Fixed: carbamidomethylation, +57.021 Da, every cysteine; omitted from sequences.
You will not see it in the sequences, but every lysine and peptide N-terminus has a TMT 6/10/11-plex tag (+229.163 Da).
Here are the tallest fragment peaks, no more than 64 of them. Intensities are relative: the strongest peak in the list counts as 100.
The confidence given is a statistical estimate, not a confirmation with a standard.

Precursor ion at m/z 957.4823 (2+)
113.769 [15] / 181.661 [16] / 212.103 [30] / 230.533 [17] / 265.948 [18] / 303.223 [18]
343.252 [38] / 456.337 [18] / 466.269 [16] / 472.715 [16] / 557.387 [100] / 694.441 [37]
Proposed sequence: IITHPNFNGNTLDND
ID confidence: moderate
Fragment assignments: 343.252: b1 | 456.337: b2 | 557.387: b3 | 694.441: b4 | 212.103: internal PN

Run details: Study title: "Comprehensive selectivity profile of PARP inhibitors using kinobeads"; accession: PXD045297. The sample was taken from Homo sapiens. Conditions of this sample: material: lysate mix of HEK293, K-562, HepG2 cells and placenta; method: kinobeads pull-down, TMT labelled. Digestion of the proteins employed trypsin.